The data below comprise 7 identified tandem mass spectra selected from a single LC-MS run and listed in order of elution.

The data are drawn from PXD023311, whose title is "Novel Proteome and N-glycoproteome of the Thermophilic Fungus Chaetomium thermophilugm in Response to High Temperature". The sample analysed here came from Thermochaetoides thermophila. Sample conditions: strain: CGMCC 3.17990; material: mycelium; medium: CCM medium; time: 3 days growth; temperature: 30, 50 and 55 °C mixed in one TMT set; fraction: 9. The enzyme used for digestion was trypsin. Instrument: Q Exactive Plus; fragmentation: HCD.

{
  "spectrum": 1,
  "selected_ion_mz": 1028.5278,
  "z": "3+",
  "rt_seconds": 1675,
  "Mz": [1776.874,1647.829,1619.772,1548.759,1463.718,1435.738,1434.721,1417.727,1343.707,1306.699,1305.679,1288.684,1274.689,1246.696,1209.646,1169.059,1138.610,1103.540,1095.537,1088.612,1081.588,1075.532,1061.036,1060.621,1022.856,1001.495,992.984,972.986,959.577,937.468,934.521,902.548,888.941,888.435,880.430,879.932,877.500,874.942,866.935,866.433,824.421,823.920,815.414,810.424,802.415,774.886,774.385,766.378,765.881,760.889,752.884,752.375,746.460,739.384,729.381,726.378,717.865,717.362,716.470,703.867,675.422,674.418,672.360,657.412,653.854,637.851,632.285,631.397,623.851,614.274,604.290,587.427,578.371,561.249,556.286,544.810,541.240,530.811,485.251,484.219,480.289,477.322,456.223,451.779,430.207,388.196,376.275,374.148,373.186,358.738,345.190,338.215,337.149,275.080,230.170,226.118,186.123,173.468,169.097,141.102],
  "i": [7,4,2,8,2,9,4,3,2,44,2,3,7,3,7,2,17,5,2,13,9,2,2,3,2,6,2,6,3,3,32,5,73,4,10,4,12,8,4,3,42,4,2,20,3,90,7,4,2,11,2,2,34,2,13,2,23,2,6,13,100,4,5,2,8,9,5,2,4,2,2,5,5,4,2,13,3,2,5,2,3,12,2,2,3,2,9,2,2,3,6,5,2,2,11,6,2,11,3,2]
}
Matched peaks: 376.28 y1+, 477.32 y2+, 578.37 y3+, 675.42 y4+, 338.22 y4++, 746.46 y5+, 877.50 y6+, 934.52 y7+, 1081.59 y8+, 1138.61 y9+, 1209.65 y10+, 1306.70 y11+, 653.85 y11++, 1435.74 y12+, 587.43 b1+, 716.47 b2+, 358.74 b2++, 902.55 b3+, 451.78 b3++, 959.58 b4+, 480.29 b4++, 1088.61 b5+, 544.81 b5++, 1274.69 b6+, 637.85 b6++, 1434.72 b7+, 717.87 b7++, 1548.76 b8+, 774.89 b8++, 1647.83 b9+, 824.42 b9++, 1776.87 b10+, 888.94 b10++, 937.47 b11++, 972.99 b12++, 1001.50 b13++, 1103.54 b15++, 1169.06 b16++, 657.41 y4-H2O+, 1288.68 y11-H2O+, 1417.73 y12-H2O+, 765.88 b8-H2O++, 766.38 b8-NH3++, 815.41 b9-H2O++, 879.93 b10-H2O++, 880.43 b10-NH3++, 992.98 b13-NH3++, 1060.62 a5+, 1246.70 a6+, 141.10 int PA-CO, 169.10 int PA, 226.12 int PAG, 275.08 int C[+57.0215]N, 373.19 int PAGF, 374.15 int C[+57.0215]NV, 430.21 int PAGFG, 561.25 int PAGFGM, 230.17 intact tag
Proposed sequence: [+229.1629]-K[+229.1629]EWGEWC[+57.0215]NVEPAGFGMAPTTK[+229.1629] isolated at M+1
Chance of being right: 99%
Formula: C131[13C]12H215N30[15N]3O38S2
Bonds covered: 20 of 20
Source protein: Glucanase (CTHT_0042000, G0SAE6)
Species: Chaetomium thermophilum

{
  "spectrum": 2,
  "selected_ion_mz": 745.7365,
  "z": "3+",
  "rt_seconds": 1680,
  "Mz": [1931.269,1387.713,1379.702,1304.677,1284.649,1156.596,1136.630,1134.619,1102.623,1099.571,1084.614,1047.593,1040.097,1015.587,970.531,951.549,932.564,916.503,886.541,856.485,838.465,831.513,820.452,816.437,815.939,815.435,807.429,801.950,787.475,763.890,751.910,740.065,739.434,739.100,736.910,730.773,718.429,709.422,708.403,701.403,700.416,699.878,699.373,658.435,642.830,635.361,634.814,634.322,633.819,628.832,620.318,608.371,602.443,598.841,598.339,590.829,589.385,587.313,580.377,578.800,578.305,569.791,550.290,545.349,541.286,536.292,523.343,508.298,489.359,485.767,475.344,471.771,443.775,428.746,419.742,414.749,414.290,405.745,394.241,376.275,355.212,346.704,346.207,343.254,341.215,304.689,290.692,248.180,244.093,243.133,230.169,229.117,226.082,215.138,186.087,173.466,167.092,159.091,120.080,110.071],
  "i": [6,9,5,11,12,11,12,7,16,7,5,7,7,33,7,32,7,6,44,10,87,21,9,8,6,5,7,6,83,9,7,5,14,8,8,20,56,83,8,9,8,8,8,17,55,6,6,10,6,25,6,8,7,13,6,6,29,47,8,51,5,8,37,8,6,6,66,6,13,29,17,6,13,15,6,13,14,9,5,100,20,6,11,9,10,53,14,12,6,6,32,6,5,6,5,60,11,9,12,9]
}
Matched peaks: 376.28 y1+, 523.34 y2+, 838.47 y4+, 951.55 y5+, 1136.63 y7+, 1379.70 y9+, 343.25 b1+, 414.29 b2+, 608.37 b3+, 304.69 b3++, 709.42 b4+, 355.21 b4++, 856.49 b5+, 428.75 b5++, 970.53 b6+, 485.77 b6++, 1099.57 b7+, 550.29 b7++, 1156.60 b8+, 578.80 b8++, 1284.65 b9+, 642.83 b9++, 699.37 b10++, 763.89 b11++, 346.70 y3-NH3++, 820.45 y4-H2O+, 346.21 b4-H2O++, 541.29 b7-H2O++, 569.79 b8-H2O++, 633.82 b9-H2O++, 634.32 b9-NH3++, 580.38 a3+, 740.07 p-NH3+++, 186.09 int GQ, 215.14 int IE-CO, 226.08 int NE-H2O, 243.13 int IE, 244.09 int NE, 110.07 imm H, 120.08 imm F, 159.09 imm W, 230.17 intact tag, 699.88 b10++ M+1
Proposed sequence: [+229.1629]-LAH[+57.0215]TFNEGQIEWFK[+229.1629]
Chance of being right: 90%
Formula: C99[13C]8H157N23[15N]2O27
Bonds covered: 13 of 13
Source protein: Aconitate hydratase, mitochondrial (CTHT_0048840, G0SB45)
Species: Chaetomium thermophilum

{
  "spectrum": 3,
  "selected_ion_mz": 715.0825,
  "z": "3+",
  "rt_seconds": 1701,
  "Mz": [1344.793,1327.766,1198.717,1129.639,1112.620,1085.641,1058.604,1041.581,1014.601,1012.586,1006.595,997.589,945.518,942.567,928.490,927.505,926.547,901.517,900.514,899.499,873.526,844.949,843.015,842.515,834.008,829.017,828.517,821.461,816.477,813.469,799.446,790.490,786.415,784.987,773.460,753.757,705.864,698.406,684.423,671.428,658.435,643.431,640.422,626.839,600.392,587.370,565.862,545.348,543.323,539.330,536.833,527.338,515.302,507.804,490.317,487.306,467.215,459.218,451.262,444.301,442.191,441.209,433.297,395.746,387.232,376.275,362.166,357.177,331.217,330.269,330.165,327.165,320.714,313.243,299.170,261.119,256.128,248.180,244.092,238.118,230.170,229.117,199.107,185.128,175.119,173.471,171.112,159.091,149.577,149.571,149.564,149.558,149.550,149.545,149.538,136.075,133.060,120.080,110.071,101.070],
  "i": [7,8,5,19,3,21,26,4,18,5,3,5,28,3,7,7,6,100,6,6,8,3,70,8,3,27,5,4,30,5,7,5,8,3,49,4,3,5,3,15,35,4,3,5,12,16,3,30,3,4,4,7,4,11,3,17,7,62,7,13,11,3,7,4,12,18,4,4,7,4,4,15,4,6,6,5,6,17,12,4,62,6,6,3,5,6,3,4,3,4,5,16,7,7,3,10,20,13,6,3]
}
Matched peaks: 133.06 y1+, 261.12 y3+, 362.17 y4+, 459.22 y5+, 816.48 y6+, 945.52 y7+, 1058.60 y8+, 1129.64 y9+, 331.22 b1+, 444.30 b2+, 545.35 b3+, 658.44 b4+, 773.46 b5+, 901.52 b6+, 1014.60 b7+, 1085.64 b8+, 1198.72 b9+, 1327.77 b10+, 843.02 b11++, 244.09 y3-NH3+, 441.21 y5-H2O+, 442.19 y5-NH3+, 799.45 y6-NH3+, 927.51 y7-H2O+, 928.49 y7-NH3+, 1041.58 y8-NH3+, 1112.62 y9-NH3+, 527.34 b3-H2O+, 640.42 b4-H2O+, 834.01 b11-H2O++, 873.53 a6+, 171.11 int PT-CO, 185.13 int LA, 199.11 int PT, 229.12 int LD, 238.12 int PTG-H2O, 256.13 int PTG, 327.17 int PTGA, 330.17 int TLD, 357.18 int LDQ, 487.31 int EK[+229.1629], 600.39 int LEK[+229.1629], 671.43 int ALEK[+229.1629], 101.07 imm Q, 230.17 intact tag
Proposed sequence: [+229.1629]-TLTLDQLALEK[+229.1629]PTGAN
Chance of being right: 99%
Formula: C89[13C]8H165N21[15N]2O30
Bonds covered: 14 of 15
Source protein: Ribosomal protein L18-like protein (CTHT_0045230, G0S9B5)
Species: Chaetomium thermophilum
Peptide ends: one end was not made by the enzyme

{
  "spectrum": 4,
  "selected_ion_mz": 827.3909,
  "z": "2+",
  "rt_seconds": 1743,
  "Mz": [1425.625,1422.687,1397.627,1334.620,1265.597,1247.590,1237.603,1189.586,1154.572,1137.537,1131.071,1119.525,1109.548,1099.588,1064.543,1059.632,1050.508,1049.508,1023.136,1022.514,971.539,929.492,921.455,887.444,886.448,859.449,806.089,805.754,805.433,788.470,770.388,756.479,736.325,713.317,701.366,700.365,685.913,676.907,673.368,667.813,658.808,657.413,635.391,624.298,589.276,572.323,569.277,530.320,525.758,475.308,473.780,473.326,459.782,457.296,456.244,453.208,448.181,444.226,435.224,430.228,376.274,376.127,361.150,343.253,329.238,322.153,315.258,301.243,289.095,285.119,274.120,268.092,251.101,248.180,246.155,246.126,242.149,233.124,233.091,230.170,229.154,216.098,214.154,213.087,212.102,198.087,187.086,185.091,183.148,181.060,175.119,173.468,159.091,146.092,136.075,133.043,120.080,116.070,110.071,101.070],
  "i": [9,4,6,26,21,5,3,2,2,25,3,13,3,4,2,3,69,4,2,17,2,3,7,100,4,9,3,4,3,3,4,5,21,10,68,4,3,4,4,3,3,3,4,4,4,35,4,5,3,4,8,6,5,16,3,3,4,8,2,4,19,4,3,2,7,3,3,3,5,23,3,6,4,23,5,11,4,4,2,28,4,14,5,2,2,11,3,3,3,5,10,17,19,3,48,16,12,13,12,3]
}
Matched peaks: 116.07 y1+, 229.15 y2+, 329.24 b1+, 457.30 b2+, 572.32 b3+, 701.37 b4+, 887.44 b5+, 1050.51 b6+, 1137.54 b7+, 1265.60 b8+, 1425.63 b9+, 1119.53 b7-H2O+, 1247.59 b8-H2O+, 301.24 a1+, 673.37 a4+, 859.45 a5+, 1022.51 a6+, 1109.55 a7+, 1237.60 a8+, 1397.63 a9+, 198.09 int SQ-H2O, 216.10 int SQ, 233.09 int YS-H2O, 246.13 int C[+57.0215]I-CO, 251.10 int YS, 274.12 int C[+57.0215]I, 289.10 int QC[+57.0215], 376.13 int SQC[+57.0215], 101.07 imm Q, 133.04 imm C(cam), 136.08 imm Y, 159.09 imm W, 230.17 intact tag
Proposed sequence: [+229.1629]-VQN[+0.9840]EWYSQC[+57.0215]IP
Chance of being right: 99%
Formula: C71[13C]4H109N16[15N]O23S
Bonds covered: 10 of 10
Source protein: lytic cellulose monooxygenase (C4-dehydrogenating) (CTHT_0000930, G0RYX6)
Species: Chaetomium thermophilum

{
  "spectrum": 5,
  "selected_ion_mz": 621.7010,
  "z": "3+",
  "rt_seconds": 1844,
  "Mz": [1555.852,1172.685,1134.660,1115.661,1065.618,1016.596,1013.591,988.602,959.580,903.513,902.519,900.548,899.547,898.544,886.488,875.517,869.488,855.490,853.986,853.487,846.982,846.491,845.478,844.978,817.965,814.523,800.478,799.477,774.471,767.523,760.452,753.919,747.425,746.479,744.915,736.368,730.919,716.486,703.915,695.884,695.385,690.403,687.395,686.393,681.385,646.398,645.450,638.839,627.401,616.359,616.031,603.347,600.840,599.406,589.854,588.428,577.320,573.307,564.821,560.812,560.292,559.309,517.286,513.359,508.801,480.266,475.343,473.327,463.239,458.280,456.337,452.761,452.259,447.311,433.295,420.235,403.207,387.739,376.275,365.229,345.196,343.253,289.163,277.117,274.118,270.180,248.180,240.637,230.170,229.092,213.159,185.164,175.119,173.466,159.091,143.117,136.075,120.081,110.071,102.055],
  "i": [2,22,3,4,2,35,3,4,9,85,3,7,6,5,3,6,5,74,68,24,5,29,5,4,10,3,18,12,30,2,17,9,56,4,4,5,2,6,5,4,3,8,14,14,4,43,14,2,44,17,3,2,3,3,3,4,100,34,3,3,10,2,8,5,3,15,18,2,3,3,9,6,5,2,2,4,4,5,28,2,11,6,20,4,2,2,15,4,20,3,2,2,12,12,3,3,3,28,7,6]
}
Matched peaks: 175.12 y1+, 480.27 y4+, 240.64 y4++, 577.32 y5+, 289.16 y5++, 690.40 y6+, 747.43 y7+, 846.49 y8+, 959.58 y9+, 343.25 b1+, 456.34 b2+, 513.36 b3+, 627.40 b4+, 774.47 b5+, 903.51 b6+, 1016.60 b7+, 1115.66 b8+, 1172.69 b9+, 463.24 y4-NH3+, 560.29 y5-NH3+, 886.49 b6-NH3+, 599.41 a4+, 746.48 a5+, 875.52 a6+, 988.60 a7+, 185.16 int LV-CO, 213.16 int LV, 270.18 int LVG, 277.12 int FQ[+0.9840], 403.21 int PPAH, 110.07 imm H, 120.08 imm F, 230.17 intact tag
Proposed sequence: [+229.1629]-LLGNFQ[+0.9840]LVGIPPAHR isolated at M+1
Chance of being right: 90%
Formula: C84[13C]4H141N22[15N]O21
Bonds covered: 12 of 14
Source protein: Iron-sulfur cluster biogenesis chaperone, mitochondrial (CTHT_0033740, G0S5V3)
Species: Chaetomium thermophilum

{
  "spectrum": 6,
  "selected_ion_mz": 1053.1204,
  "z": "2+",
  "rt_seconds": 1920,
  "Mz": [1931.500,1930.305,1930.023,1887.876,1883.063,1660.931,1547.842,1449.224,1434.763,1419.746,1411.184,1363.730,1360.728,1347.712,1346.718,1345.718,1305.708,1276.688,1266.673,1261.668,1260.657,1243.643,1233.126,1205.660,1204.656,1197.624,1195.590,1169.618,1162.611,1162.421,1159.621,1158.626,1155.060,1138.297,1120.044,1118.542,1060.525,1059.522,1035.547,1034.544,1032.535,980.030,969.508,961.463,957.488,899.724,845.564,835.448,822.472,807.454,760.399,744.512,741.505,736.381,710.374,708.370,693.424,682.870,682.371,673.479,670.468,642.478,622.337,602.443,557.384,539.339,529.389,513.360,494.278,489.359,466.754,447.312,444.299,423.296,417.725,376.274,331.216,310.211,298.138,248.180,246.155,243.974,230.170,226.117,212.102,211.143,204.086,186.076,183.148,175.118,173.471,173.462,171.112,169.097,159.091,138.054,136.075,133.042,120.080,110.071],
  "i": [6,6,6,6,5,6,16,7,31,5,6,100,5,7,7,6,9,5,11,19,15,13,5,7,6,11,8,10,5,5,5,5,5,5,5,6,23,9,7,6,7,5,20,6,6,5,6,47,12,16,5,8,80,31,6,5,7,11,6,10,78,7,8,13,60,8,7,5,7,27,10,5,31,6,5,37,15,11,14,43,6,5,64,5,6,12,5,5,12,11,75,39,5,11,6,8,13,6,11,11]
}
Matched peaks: 175.12 y1+, 246.16 y2+, 969.51 y10+, 1169.62 y12+, 1266.67 y13+, 1363.73 y14+, 682.37 y14++, 1434.76 y15+, 1547.84 y16+, 1660.93 y17+, 331.22 b1+, 444.30 b2+, 557.38 b3+, 670.47 b4+, 741.51 b5+, 1345.72 y14-H2O+, 529.39 a3+, 230.17 intact tag, 682.87 y14++ M+1, 1346.72 y14-H2O+ M+1, 1347.71 y14-H2O+ M+2
Proposed sequence: [+229.1629]-TLLLAPPSLPALGAQGEAR isolated at M+1
Chance of being right: 99%
Formula: C92[13C]4H163N24[15N]O27
Bonds covered: 10 of 18
Source protein: Uncharacterized protein (CTHT_0063190, G0SEB8)
Species: Chaetomium thermophilum

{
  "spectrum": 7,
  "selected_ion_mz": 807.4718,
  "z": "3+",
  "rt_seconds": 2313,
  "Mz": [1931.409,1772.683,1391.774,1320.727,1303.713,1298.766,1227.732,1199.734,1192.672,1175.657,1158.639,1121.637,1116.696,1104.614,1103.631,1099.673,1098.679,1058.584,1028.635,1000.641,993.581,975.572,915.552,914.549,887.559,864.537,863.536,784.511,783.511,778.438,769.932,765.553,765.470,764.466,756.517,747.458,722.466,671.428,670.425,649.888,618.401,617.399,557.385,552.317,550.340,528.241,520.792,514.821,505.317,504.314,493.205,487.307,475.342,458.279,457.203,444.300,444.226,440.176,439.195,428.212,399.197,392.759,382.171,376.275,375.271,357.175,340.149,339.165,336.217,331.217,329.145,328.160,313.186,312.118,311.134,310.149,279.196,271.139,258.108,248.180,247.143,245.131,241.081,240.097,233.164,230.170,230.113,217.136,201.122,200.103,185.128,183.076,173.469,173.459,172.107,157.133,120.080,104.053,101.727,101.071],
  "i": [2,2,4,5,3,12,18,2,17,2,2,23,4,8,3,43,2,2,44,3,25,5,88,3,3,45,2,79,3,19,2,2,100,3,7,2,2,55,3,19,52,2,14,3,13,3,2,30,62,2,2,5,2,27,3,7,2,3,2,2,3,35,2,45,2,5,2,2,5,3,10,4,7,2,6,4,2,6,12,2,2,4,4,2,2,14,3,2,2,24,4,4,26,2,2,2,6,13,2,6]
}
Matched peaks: 376.28 y1+, 505.32 y2+, 618.40 y3+, 765.47 y4+, 864.54 y5+, 993.58 y6+, 1121.64 y7+, 1192.67 y8+, 1320.73 y9+, 1391.77 y10+, 331.22 b1+, 444.30 b2+, 557.39 b3+, 671.43 b4+, 784.51 b5+, 915.55 b6+, 1028.64 b7+, 1099.67 b8+, 1227.73 b9+, 1298.77 b10+, 487.31 y2-H2O+, 747.46 y4-H2O+, 975.57 y6-H2O+, 1103.63 y7-H2O+, 1104.61 y7-NH3+, 552.32 y7-H2O++, 1175.66 y8-NH3+, 1303.71 y9-NH3+, 756.52 a5+, 887.56 a6+, 1000.64 a7+, 1199.73 a9+, 157.13 int LA-CO, 172.11 int AQ-CO, 185.13 int LA, 200.10 int AQ, 217.14 int IM-CO, 230.11 int QE-CO, 240.10 int QE-H2O, 245.13 int IM, 247.14 int VF, 258.11 int QE, 271.14 int AQA, 311.13 int AQE-H2O, 313.19 int LAQ, 328.16 int QAQ, 329.15 int AQE, 339.17 int QEV-H2O, 357.18 int QEV, 399.20 int AQAQ, 428.21 int AQEV, 444.23 int MLAQ, 457.20 int QAQE, 101.07 imm Q, 104.05 imm M, 120.08 imm F, 230.17 intact tag
Proposed sequence: [+229.1629]-TLINIMLAQAQEVFLEK[+229.1629] isolated at M+1
Chance of being right: 99%
Formula: C105[13C]8H189N23[15N]2O30S
Bonds covered: 16 of 16
Source protein: BRO domain-containing protein 1 (CTHT_0034070, G0S639)
Species: Chaetomium thermophilum